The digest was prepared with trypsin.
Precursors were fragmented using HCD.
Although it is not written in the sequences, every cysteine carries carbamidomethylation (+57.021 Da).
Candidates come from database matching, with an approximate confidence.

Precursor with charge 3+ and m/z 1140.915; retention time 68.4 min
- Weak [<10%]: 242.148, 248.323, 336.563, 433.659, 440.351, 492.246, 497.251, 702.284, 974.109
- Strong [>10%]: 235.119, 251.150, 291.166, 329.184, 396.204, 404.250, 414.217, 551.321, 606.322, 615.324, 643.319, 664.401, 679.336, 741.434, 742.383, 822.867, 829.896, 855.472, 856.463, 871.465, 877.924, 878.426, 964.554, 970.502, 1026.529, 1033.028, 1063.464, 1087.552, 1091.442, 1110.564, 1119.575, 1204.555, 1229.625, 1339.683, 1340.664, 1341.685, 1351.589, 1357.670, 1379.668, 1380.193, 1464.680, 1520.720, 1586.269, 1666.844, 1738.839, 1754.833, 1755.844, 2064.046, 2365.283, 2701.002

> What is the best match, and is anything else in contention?
HIYTQVIDSATQPLVPHYDYDSNVLFLSGK, probability 0.99

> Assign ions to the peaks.
235.119: internal PH, 251.150: b2, 291.166: y3, 329.184: internal TQV, 396.204: b3-H2O, 404.250: y4, 414.217: b3, 492.246: internal YTQV, 497.251: b4-H2O, 551.321: y5, 615.324: a5, 643.319: b5, 664.401: y6, 679.336: b12^2, 742.383: b6, 855.472: b7, 877.924: y15^2, 878.426: y15^2 isotope, 964.554: y9, 970.502: b8, 1087.552: y19-H2O^2, 1110.564: b10-H2O, 1229.625: b11, 1339.683: b12-H2O, 1340.664: b12-NH3, 1357.670: b12, 1520.720: y13, 1754.833: y15, 1755.844: y15 isotope, 2064.046: b18